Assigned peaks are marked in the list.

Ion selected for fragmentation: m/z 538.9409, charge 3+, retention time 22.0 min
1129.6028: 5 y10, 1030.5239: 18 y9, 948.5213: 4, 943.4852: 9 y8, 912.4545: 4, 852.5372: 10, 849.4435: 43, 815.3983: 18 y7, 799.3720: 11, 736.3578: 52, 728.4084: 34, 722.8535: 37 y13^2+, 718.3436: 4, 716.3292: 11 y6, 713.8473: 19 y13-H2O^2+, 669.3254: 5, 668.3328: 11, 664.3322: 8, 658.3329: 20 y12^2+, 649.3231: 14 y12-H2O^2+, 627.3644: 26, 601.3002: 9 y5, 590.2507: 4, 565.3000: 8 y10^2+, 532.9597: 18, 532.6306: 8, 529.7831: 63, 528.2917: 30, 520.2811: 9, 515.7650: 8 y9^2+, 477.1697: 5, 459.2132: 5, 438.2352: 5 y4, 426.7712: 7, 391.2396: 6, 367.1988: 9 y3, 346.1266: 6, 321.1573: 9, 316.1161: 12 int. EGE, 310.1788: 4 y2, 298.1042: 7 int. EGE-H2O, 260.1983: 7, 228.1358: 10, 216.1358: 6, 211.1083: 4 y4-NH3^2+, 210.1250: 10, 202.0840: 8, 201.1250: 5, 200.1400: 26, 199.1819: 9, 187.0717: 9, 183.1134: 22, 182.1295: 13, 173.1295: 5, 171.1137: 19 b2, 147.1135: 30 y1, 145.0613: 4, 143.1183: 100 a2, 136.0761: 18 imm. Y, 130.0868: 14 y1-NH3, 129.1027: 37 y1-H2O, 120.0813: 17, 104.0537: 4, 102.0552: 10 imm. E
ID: GIEGEVSKVDYAGYK
Match probability: 99%
PTMs: none
Chemical formula: C72H111N17O25
Calculated mass: 1613.7937 Da
Precursor mass error: +4.4 ppm
Protein: Large ribosomal subunit protein uL24 (rpl24, Q6LXE2)
Protein positions: 62-76
Species: Methanococcus maripaludis
Neutral mass: 1613.801 Da
Likely also present: QVLSEEMIK, 2+, precursor 538.79. Ions: b2 at 228.1358, y2 at 260.1983, y3 at 391.2396, y4 at 520.2811, y6 at 736.3578, y7 at 849.4435

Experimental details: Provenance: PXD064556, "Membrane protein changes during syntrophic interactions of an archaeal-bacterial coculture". The study covers Nitratidesulfovibrio vulgaris str. Hildenborough and Methanococcus maripaludis S2. Recorded for this sample: material: whole cells; medium: CCMA medium, anaerobic, 37 °C; time: stationary phase. Digested with trypsin. Acquisition details: instrument Orbitrap Exploris 480, fragmentation HCD.